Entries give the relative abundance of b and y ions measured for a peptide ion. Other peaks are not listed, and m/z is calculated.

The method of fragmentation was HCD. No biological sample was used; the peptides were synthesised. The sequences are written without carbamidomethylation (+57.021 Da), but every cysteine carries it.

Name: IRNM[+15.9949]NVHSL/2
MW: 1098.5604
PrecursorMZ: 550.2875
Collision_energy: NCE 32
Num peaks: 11
110.071 83 immonium H
132.102 4 y1+
219.134 18 y2+
356.193 35 y3+
372.695 9 b6++
441.224 48 b7++
484.740 35 b8++
493.745 21 y8++
645.314 31 b5+
744.382 100 b6+
881.441 10 b7+

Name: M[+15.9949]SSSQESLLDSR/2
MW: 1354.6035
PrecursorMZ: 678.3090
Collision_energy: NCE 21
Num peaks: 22
175.119 12 y1+
235.075 100 b2+
262.151 86 y2+
322.107 18 b3+
377.178 75 y3+
409.139 17 b4+
490.262 70 y4+
537.197 23 b5+
561.275 5 y10++
603.346 28 y5+
666.240 38 b6+
690.378 83 y6+
753.272 7 b7+
819.421 71 y7+
866.356 26 b8+
947.479 45 y8+
979.440 39 b9+
1034.511 81 y9+
1094.467 47 b10+
1121.543 81 y10+
1181.499 5 b11+
1208.575 16 y11+

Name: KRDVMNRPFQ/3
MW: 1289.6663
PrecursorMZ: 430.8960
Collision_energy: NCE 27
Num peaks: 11
147.076 85 y1+
200.619 11 b3++
391.198 12 y3+
400.230 16 b3+
450.745 25 b7++
499.272 10 b8++
547.299 12 y4+
572.806 100 b9++
661.342 53 y5+
744.382 19 b6+
792.382 9 y6+

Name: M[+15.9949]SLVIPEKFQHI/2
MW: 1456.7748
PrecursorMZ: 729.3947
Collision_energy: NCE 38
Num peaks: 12
235.075 100 b2+
269.161 37 y2+
348.159 96 b3+
397.219 7 y3+
447.227 14 b4+
449.743 8 y7++
544.288 12 y4+
672.383 11 y5+
786.407 5 b7+
801.425 4 y6+
898.478 50 y7+
1011.562 12 y8+

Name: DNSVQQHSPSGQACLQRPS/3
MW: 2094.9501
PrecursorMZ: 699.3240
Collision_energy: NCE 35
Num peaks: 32
106.050 5 y1+
203.103 42 y2+
230.077 100 b2+
244.135 6 y4++
300.677 2 y5++
317.109 46 b3+
359.204 46 y3+
380.692 10 y6++
416.178 7 b4+
448.696 3 b8++
487.262 75 y4+
544.236 5 b5+
569.250 5 b11++
600.346 69 y5+
600.793 12 y11++
633.279 4 b12++
644.309 5 y12++
668.797 5 b13++
712.839 17 y13++
760.377 89 y6+
809.354 10 b7+
831.414 77 y7+
840.897 5 y15++
890.431 10 y16++
896.386 11 b8+
933.947 10 y17++
959.473 8 y8+
1016.494 13 y9+
1080.470 3 b10+
1103.526 12 y10+
1200.579 37 y11+
1287.611 11 y12+

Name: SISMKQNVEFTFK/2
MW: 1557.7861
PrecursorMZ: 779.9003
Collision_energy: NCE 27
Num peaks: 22
147.113 23 y1+
201.123 34 b2+
288.155 42 b3+
294.181 30 y2+
395.229 22 y3+
542.297 24 y4+
547.291 9 b5+
570.806 26 y9++
636.326 23 y10++
671.340 23 y5+
675.349 9 b6+
679.842 100 y11++
736.384 15 y12++
770.408 11 y6+
789.392 8 b7+
884.451 36 y7+
1012.510 57 y8+
1140.605 23 y9+
1164.572 11 b10+
1265.620 16 b11+
1271.645 13 y10+
1358.677 30 y11+

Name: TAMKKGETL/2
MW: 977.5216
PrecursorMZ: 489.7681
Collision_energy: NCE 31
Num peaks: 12
132.102 14 y1+
173.092 64 b2+
233.150 29 y2+
403.726 46 y7++
424.221 10 b8++
439.244 54 y8++
547.309 46 y5+
560.323 5 b5+
675.404 59 y6+
746.387 24 b7+
806.444 100 y7+
877.481 14 y8+

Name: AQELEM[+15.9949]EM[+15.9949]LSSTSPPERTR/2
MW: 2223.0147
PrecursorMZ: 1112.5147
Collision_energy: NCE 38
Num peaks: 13
175.119 50 y1+
200.103 73 b2+
276.167 16 y2+
329.146 100 b3+
432.268 26 y3+
442.230 23 b4+
515.767 10 y9++
559.283 11 y10++
615.826 11 y11++
755.416 40 y6+
842.448 10 y7+
943.496 11 y8+
1030.528 17 y9+

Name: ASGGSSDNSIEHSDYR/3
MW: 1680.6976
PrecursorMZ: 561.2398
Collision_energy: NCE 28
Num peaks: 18
159.076 32 b2+
175.119 4 y1+
216.098 3 b3+
273.119 4 b4+
338.182 40 y2+
360.151 2 b5+
453.209 2 y3+
503.733 3 y8++
540.241 6 y4+
618.268 12 y10++
661.784 27 y11++
677.300 9 y5+
705.300 23 y12++
733.811 29 y13++
762.321 100 y14++
805.838 19 y15++
806.343 30 y6+
919.427 3 y7+

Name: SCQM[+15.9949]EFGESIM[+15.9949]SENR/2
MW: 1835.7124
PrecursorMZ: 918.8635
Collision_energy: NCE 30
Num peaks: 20
175.119 9 y1+
248.070 27 b2+
289.162 22 y2+
376.129 26 b3+
418.204 10 y3+
505.237 38 y4+
523.164 28 b4+
731.303 5 y12++
765.356 15 y6+
795.332 10 y13++
799.275 11 b6+
852.388 53 y7+
856.296 3 b7+
981.431 18 y8+
985.339 6 b8+
1038.452 100 y9+
1185.521 61 y10+
1314.563 34 y11+
1461.599 19 y12+
1589.657 2 y13+

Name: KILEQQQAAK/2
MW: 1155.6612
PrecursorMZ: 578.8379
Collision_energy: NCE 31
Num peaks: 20
147.113 29 y1+
218.150 24 y2+
242.186 15 b2+
289.187 13 y3+
355.270 10 b3+
370.719 2 b6++
417.246 10 y4+
434.748 8 b7++
470.267 2 b8++
484.313 4 b4+
545.304 9 y5+
612.372 3 b5+
673.363 16 y6+
740.430 9 b6+
802.405 35 y7+
868.489 9 b7+
915.489 100 y8+
939.526 12 b8+
1010.563 12 b9+
1028.573 35 y9+